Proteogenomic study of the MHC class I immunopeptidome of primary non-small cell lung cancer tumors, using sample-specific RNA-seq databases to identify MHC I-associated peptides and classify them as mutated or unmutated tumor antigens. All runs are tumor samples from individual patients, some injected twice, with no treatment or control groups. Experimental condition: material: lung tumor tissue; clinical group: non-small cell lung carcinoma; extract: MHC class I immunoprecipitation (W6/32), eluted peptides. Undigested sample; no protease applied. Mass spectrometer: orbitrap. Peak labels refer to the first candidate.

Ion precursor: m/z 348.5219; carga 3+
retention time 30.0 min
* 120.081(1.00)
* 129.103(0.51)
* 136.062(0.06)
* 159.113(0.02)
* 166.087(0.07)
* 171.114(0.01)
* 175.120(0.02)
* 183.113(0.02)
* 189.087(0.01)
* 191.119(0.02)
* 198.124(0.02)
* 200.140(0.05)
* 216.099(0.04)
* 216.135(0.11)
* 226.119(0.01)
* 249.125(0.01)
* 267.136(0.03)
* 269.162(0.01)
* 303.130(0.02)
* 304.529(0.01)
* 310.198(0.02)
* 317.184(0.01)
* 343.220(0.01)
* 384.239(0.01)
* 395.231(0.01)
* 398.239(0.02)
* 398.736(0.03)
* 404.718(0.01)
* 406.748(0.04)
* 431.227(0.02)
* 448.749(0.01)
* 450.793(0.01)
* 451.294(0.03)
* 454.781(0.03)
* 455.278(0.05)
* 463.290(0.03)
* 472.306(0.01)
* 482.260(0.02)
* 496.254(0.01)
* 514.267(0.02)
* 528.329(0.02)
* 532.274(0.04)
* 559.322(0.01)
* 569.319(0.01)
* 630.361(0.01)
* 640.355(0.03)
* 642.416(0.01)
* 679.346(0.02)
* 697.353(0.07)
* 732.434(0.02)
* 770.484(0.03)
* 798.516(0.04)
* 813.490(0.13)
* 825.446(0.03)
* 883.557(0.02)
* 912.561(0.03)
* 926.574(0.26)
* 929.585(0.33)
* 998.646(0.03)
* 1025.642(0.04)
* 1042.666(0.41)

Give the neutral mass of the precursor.
Subtract 1.00728 from the m/z and multiply the result by 3: 1042.544 Da.

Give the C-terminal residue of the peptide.
Phenylalanine (F).

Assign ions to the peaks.
mz,ion
166.087,y1 +F
267.136,y2 +T
395.231,y3 +K
482.260,y4 +S
697.353,y6 +SQ
825.446,y7 +K
448.749,y8++ +A
249.125,y2-H2O
679.346,y6-H2O
404.718,y7-NH3++
431.227,b8-NH3++
191.119,a2
303.130,internal SQS
317.184,internal SKT
120.081,F immonium

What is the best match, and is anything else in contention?
FAKSQSKTF (99%)

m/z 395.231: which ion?
Ion y3 is the peak at m/z 395.231: the last 3 residues (KTF), charge 1+.